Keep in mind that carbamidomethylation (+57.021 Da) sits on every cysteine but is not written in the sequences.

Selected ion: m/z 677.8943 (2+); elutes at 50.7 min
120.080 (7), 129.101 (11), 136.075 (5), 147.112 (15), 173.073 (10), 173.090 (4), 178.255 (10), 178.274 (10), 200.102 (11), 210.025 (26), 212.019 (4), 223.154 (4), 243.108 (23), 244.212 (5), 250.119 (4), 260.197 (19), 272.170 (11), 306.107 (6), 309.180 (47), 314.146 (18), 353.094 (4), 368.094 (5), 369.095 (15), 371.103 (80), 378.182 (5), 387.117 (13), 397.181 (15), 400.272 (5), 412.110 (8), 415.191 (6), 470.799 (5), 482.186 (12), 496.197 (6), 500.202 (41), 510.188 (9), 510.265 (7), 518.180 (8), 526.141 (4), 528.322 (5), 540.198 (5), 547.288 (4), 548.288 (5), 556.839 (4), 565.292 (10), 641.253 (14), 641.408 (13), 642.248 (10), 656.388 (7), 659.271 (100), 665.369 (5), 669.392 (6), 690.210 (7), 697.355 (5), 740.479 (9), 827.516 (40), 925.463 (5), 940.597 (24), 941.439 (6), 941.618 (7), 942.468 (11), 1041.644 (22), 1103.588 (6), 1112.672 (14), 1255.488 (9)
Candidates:
1. (+43.01)-AQATISVLQKPR 80%
Fragment annotation:
243.108 b2
272.170 y2
314.146 b3
397.181 b4-H2O
400.272 y3
415.191 b4
470.799 y8++
510.265 b5-H2O
528.322 y4
556.839 y10++
641.408 y5
669.392 precursor-NH3++
697.355 b7-NH3
740.479 y6
827.516 y7
940.597 y8
1041.644 y9
1112.672 y10

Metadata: Origin (species): Mus musculus. Sample conditions: material: brain; time: adult; extract: 80S ribosome (monosome) proteins. Peptides were generated by digestion with trypsin. Measured on Orbitrap Fusion Lumos (HCD).